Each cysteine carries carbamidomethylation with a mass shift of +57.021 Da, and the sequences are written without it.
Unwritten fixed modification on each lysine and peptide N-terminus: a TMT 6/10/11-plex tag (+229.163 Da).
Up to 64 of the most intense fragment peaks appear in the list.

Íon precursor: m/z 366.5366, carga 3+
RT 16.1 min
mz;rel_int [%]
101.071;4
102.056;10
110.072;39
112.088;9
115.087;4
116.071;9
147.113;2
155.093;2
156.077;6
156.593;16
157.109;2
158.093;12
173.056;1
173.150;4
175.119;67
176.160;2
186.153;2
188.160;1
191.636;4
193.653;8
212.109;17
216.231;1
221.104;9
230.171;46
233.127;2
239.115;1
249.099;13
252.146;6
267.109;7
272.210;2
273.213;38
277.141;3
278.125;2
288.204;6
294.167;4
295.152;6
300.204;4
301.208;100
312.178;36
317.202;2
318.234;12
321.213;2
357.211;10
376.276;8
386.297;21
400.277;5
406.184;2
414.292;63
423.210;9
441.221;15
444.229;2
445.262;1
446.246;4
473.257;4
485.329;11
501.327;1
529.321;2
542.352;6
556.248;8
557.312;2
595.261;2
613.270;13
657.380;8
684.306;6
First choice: AIAGDEHR, 0.99
PTMs: only the fixed ones
Molecular formula: C43[13C]4H77N14[15N]O15
Calculated mass: 1096.5828 Da
Error: +4.7 ppm
Share of listed intensity explained: 81%
Backbone bonds with an ion: 7 of 7
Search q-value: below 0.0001
From protein: Serine/threonine-protein phosphatase 5 (Ppp5c, Q60676)
Residues: 151-158
Precursor neutral mass: 1096.588 Da
Order not shown by the fragments: none
Peak annotations:
102.056: immonium E
110.072: immonium H
112.088: immonium R-17
156.593: y2(2+)
157.109: y1-18
158.093: y1-17
173.056: int. GD
175.119: y1
212.109: y3-18(2+)
230.171: tag ion
239.115: int. EH-28
249.099: int. EH-18
267.109: int. EH
273.213: a1
294.167: y2-18
295.152: y2-17
301.208: b1
312.178: y2
386.297: a2
414.292: b2
423.210: y3-18
441.221: y3
485.329: b3
542.352: b4
556.248: y4
595.261: y5-18
613.270: y5
657.380: b5
684.306: y6

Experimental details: The sample under study is from Mus musculus. Recorded for this sample: material: skeletal muscle. For digestion, trypsin was used. Run on Q Exactive HF.